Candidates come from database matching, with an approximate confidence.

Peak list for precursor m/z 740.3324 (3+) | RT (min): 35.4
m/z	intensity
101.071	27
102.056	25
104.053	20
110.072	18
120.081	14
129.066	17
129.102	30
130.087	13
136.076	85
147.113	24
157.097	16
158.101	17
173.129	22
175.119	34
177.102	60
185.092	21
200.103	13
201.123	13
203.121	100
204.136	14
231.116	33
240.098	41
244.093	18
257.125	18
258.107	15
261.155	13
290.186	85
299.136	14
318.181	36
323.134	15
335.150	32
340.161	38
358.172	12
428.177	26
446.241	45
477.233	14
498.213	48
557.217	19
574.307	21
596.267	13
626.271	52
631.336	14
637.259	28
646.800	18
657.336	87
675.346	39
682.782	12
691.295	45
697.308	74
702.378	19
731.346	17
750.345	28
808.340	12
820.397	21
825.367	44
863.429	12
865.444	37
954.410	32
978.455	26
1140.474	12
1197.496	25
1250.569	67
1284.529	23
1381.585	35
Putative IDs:
- (+57.02)-FIQQTYPSGGEEQAQYC(+57.02)R, 70%
Precursor neutral mass: 2217.975 Da
What each peak is:
101.07,imm(Q)
102.06,imm(E)
120.08,imm(F)
136.08,imm(Y)
157.10,internal PS-CO
175.12,y1
177.10,a1
185.09,internal PS
200.10,internal QA
240.10,internal EQ-H2O
244.09,internal GGE
257.13,internal QQ
258.11,internal EQ
290.19,a2
299.14,internal PSGG
318.18,b2
335.15,y2
340.16,internal QQT-H2O
358.17,internal QQT
428.18,internal PSGGE
446.24,b3
498.21,y3
557.22,internal PSGGEE
626.27,y4
657.34,b5-H2O
675.35,b5
682.78,y12-NH3(2+)
691.30,y12(2+)
697.31,y5
808.34,y6-NH3
820.40,b6-H2O
825.37,y6
954.41,y7
1140.47,y9
1197.50,y10
1284.53,y11
1381.59,y12

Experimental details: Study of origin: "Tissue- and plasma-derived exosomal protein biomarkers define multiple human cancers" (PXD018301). Species listed for the study: Homo sapiens and Mus musculus. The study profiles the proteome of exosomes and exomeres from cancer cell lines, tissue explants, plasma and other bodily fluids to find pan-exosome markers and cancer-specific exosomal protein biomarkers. Sample conditions: strain: AsPC-1 (pancreatic cancer cell line); material: exosomes from cell culture supernatant; extract: sequential ultracentrifugation, tryptic digest. Digestion of the proteins employed trypsin. How were the ions fragmented? By HCD.